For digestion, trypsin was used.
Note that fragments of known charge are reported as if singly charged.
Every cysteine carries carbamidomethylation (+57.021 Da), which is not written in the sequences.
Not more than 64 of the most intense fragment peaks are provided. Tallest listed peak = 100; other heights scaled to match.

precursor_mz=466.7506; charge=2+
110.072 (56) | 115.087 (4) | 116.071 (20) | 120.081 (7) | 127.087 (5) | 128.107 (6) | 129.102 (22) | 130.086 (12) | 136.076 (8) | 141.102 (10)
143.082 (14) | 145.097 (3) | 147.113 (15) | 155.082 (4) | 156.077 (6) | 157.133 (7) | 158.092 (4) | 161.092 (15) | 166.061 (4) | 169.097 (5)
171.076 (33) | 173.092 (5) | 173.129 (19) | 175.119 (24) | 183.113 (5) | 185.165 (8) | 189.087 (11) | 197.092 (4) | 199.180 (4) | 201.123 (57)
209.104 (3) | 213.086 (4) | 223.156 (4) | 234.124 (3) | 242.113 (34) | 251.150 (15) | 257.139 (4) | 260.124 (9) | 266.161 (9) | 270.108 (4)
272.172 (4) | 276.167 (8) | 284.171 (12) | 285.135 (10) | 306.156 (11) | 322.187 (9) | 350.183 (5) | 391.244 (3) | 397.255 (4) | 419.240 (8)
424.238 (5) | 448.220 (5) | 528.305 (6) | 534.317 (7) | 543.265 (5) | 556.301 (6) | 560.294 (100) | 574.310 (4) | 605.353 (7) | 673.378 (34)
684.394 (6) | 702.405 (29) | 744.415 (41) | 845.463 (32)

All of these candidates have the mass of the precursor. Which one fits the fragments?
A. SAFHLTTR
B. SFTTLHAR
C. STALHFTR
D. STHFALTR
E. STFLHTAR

C (STALHFTR).

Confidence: 0.99
Annotation:
| m/z | ion |
|---|---|
| 110.072 | immonium H |
| 120.081 | immonium F |
| 145.097 | internal-TA-CO |
| 155.082 | internal-TA-H2O |
| 158.092 | y1-NH3 |
| 161.092 | a2 |
| 171.076 | b2-H2O |
| 173.092 | internal-TA |
| 175.119 | y1 |
| 189.087 | b2 |
| 223.156 | internal-LH-CO |
| 242.113 | b3-H2O |
| 251.150 | internal-LH |
| 257.139 | internal-HF-CO |
| 260.124 | b3 |
| 276.167 | y2 |
| 285.135 | internal-HF |
| 322.187 | internal-ALH |
| 543.265 | y4-NH3 |
| 560.294 | y4 |
| 673.378 | y5 |
| 744.415 | y6 |
| 845.463 | y7 |